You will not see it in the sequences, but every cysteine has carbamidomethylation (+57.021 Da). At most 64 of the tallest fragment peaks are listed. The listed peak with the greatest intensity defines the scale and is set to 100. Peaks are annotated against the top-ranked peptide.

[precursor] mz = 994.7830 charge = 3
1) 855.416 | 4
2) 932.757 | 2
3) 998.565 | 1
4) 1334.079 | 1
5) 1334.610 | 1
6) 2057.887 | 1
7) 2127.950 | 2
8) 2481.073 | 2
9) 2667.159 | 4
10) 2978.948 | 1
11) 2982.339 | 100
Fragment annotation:
855.42: y7
2667.16: y25
932.76: y26+++ +E
2127.95: b21
2982.34: parent
Best hit: SVEPTPEESKPAGGDVEMTDAPEQPQEK
Confidence in the match: low, 60%
Observed mass: 2981.327 Da

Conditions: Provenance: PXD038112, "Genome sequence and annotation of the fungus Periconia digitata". Origin (species): Periconia digitata. Sample details: strain: Y3 (CNCM I-4278); material: mycelium. Proteins were subjected to digestion with trypsin. The experiment used timsTOF Pro as its mass spectrometer.